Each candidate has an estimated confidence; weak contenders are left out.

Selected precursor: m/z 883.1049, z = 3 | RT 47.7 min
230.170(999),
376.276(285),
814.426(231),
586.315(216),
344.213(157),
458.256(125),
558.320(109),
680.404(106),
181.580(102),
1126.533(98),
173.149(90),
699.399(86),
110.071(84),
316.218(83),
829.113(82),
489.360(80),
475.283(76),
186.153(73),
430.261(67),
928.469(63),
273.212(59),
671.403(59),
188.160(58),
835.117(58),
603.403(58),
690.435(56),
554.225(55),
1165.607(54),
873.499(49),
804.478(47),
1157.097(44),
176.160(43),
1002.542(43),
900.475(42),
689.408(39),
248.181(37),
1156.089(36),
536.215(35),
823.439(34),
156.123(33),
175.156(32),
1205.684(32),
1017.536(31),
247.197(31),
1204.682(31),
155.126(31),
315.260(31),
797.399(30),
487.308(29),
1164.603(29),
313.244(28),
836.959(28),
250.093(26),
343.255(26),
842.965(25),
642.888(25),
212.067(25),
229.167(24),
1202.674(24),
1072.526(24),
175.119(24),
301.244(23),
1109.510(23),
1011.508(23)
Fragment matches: y1 +K[TMT6plex] 376.276, y2 +L 489.360, y3 +N 603.403, y4 +S 690.435, y5 +N 804.478, b1 +[TMT6plex]-N 344.213, b2 +N 458.256, b3 +Q 586.315, b4 +I 699.399, b5 +D 814.426, b6 +N 928.469, y6-H3PO4 873.499, y7-H3PO4 1002.542, y8-H3PO4++ 680.404, b5-NH3 797.399, b7-CH4SO 1011.508, b8-CH4SO 1126.533, a1 316.218, a2 430.261, a3 558.320, a4 671.403, a6 900.475, cleaved tag 230.170
Best hit: [TMT6plex]-NNQIDNM[Oxidation]DK[TMT6plex]ES[Phospho]NSNLK[TMT6plex] - 0.99
Mods: a TMT 6/10/11-plex tag on the N-terminus, oxidation on M7, a TMT 6/10/11-plex tag on K9, phosphorylation on S11 and a TMT 6/10/11-plex tag on K16 | Molecular formula: C97[13C]12H183N27[15N]3O41PS | Theoretical neutral mass: 2646.2929 Da | Mass error: -0.0 ppm | Bonds covered: 11 of 15 | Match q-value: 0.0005 | Taxon: Plasmodium falciparum | Precursor neutral mass: 2646.293 Da | Order not shown by the fragments: M7-S11

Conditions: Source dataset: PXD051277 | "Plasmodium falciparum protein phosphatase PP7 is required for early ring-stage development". The origin of the sample is Plasmodium falciparum 3D7. The digesting enzyme was trypsin. Run on Orbitrap Eclipse, fragmented with HCD.